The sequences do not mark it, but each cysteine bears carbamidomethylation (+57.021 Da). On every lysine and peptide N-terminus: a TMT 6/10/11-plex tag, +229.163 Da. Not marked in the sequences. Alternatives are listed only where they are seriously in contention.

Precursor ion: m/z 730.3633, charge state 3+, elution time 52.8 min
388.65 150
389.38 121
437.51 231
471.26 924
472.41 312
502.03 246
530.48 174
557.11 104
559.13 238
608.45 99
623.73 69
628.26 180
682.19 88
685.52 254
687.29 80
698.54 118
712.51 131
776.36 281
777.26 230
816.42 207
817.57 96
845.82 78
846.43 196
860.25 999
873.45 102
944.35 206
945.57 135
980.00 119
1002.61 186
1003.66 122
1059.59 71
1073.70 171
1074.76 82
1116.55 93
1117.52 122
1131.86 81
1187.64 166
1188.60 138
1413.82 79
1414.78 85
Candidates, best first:
1) AGAGAAGMGAEGGPEPAHPAAGR (confidence 0.99)
Modifications: only the fixed ones; Chemical formula: C88[13C]4H146N29[15N]O30S; Monoisotopic mass: 2188.0646 Da; Precursor mass error: +1.6 ppm; Backbone bonds with an ion: 11 of 22; Protein's organism: Paratrimastix pyriformis; Measured neutral mass: 2188.068 Da; Order not fixed by the main ion series: A1-A6, P14-E15, P16-A17, P19-R23
Peak labels: b(18)(2+) = 860.25; y(5) = 471.26; y(5) 13C = 472.41; y(8) = 776.36; b(7) = 685.52; y(10)(2+) = 502.03; y(12)(2+) = 559.13; b(8) = 816.42; b(10) or b(20)(2+) = 944.35; y(10) = 1002.61; b(6) = 628.26; y(11)(2+) = 530.48; b(11) = 1073.70; b(13) = 1187.64; y(8)(2+) = 388.65; b(13) 13C = 1188.60; y(10) 13C = 1003.66; b(15)-H2O(2+) = 698.54; b(9) = 873.45; y(6) = 608.45; b(8) 13C = 817.57; y(12) = 1116.55; b(15) 13C = 1414.78; b(11) 13C = 1074.76; y(15)(2+) = 687.29; b(15) = 1413.82; y(11) = 1059.59; y(13)(2+) = 623.73

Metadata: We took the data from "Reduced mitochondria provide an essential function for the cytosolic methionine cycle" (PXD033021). Sample origin: Paratrimastix pyriformis. Conditions of this sample: material: cells; tmt channels: differential centrifugation subcellular fractions (LOPIT). Protease: trypsin. Run on Orbitrap Fusion, fragmented with CID. Fragment tolerance: 0.5 m/z.